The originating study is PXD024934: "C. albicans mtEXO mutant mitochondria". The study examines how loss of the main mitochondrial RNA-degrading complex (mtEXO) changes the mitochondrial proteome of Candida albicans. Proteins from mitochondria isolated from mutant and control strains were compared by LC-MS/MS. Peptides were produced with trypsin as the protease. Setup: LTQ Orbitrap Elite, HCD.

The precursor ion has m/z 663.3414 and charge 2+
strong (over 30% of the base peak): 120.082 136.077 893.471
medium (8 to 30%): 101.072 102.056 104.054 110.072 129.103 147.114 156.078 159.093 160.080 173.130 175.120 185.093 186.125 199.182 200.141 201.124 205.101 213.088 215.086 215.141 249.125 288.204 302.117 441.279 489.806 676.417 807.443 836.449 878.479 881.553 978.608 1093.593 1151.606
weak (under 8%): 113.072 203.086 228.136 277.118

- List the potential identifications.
  - MTSIGC(cam)AVAFLR (99%)

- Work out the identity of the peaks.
  175.12 y1+; 288.20 y2+; 676.42 y6+; 836.45 y7+; 893.47 y8+; 1093.59 y10+; 215.09 b2-H2O+; 302.12 b3-H2O+; 205.10 a2+; 173.13 SI-CO internal; 201.12 SI internal; 104.05 imm M; 120.08 imm F

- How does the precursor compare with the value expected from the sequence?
  Compared with the calculated m/z (663.3389), the error amounts to +3.8 ppm.